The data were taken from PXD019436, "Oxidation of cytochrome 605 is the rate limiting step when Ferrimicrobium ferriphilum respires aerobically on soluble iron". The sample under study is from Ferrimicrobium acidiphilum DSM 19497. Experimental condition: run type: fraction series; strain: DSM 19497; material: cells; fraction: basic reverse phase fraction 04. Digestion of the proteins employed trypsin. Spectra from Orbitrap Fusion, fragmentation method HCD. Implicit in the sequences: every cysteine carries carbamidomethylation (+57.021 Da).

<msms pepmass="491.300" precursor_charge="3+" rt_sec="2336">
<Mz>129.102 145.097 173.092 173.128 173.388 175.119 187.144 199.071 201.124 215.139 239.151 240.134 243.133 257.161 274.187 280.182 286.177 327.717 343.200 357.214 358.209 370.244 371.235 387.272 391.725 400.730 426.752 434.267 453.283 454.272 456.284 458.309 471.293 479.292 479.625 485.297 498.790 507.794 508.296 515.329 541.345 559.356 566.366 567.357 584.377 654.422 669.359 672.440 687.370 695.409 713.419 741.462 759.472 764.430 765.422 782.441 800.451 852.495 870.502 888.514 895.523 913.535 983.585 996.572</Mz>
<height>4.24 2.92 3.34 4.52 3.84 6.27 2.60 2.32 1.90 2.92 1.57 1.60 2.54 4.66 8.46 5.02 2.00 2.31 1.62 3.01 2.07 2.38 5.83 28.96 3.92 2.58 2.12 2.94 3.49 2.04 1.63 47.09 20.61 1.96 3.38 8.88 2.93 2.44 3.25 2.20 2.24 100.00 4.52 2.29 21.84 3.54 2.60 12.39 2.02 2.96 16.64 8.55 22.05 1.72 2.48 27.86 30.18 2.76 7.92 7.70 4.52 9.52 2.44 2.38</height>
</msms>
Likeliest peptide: KQTIIESLTAIVR
Conf.: very high, 99%
Mods: none | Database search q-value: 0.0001 | Protein match: Delta-aminolevulinic acid dehydratase (hemB, A0A0D8FWJ4) | Precursor neutral mass: 1470.878 Da
Peak assignments:
m/z 559.36: y(5)
m/z 458.31: y(4)
m/z 800.45: b(7)
m/z 387.27: y(3)
m/z 782.44: b(7)-H2O
m/z 759.47: y(7)
m/z 584.38: b(5)
m/z 471.29: b(4)
m/z 713.42: b(6)
m/z 672.44: y(6)
m/z 913.54: b(8)
m/z 485.30: parent-H2O(3+)
m/z 741.46: y(7)-H2O
m/z 274.19: y(2)
m/z 870.50: y(8)-H2O
m/z 888.51: y(8)
m/z 175.12: y(1)
m/z 371.24: y(7)-H2O(2+)
m/z 280.18: y(5)(2+)
m/z 257.16: b(2)
m/z 173.13: internal-SL-CO
m/z 566.37: b(5)-H2O
m/z 895.52: b(8)-H2O
m/z 391.73: b(7)-H2O(2+)
m/z 453.28: b(4)-H2O
m/z 173.09: internal-TA
m/z 357.21: b(6)(2+)
m/z 695.41: b(6)-H2O
m/z 498.79: b(9)-H2O(2+)
m/z 215.14: internal-TI
m/z 145.10: internal-TA-CO
m/z 187.14: internal-TI-CO
m/z 400.73: b(7)(2+)
m/z 243.13: internal-IE
m/z 983.59: y(9)-H2O
m/z 507.79: b(9)(2+)
m/z 996.57: b(9)-H2O
m/z 370.24: y(3)-NH3
m/z 327.72: y(6)-H2O(2+)
m/z 541.35: y(5)-H2O
m/z 358.21: b(3)
m/z 286.18: internal-LTA
m/z 201.12: internal-SL
m/z 456.28: internal-QTII
m/z 343.20: internal-QTI
m/z 240.13: b(2)-NH3
m/z 239.15: b(2)-H2O